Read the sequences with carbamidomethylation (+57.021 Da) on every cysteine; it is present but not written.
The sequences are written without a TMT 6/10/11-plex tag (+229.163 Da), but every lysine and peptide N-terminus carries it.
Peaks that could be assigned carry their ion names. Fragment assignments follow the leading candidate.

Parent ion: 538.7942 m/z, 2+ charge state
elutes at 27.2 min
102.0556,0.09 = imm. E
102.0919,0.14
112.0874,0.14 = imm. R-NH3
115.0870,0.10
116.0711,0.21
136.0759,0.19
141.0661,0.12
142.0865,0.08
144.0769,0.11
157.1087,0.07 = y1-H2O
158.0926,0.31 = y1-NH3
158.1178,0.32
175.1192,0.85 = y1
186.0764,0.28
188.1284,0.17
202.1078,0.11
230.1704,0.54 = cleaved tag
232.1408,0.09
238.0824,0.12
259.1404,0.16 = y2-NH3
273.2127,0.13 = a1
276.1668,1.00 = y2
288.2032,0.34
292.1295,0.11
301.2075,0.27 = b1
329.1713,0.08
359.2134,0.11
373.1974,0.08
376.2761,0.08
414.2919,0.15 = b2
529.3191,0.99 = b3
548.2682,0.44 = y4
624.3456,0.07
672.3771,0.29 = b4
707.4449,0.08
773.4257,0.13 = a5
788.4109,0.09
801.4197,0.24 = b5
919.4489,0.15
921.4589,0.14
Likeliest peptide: ALDE(+14.02)ETR
Match probability: 0.85
Other possibilities: another sequence or form 0.15
Mods: methylation on E4 | Chemical formula: C42[13C]4H78N11[15N]O17 | Calculated monoisotopic mass: 1075.5712 Da | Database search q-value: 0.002 | Source protein: Myosin-11 (Myh11, O08638) | Protein's organism: Mus musculus | Order taken from the database: none

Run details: The sample is from Mus musculus. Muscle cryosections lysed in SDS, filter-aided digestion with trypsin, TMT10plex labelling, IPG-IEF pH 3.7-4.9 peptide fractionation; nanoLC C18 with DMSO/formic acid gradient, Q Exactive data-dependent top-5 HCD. Sample details: strain: C57BL/6 background; material: tibialis anterior muscle; health: mixed: healthy and Duchenne muscular dystrophy models; time: 16 weeks of age; multiplexed genotypes: wild type, mdx, mdx52 (3 mice each); fraction: IEF fraction 36. Proteins were subjected to digestion with trypsin. Setup: Q Exactive, HCD.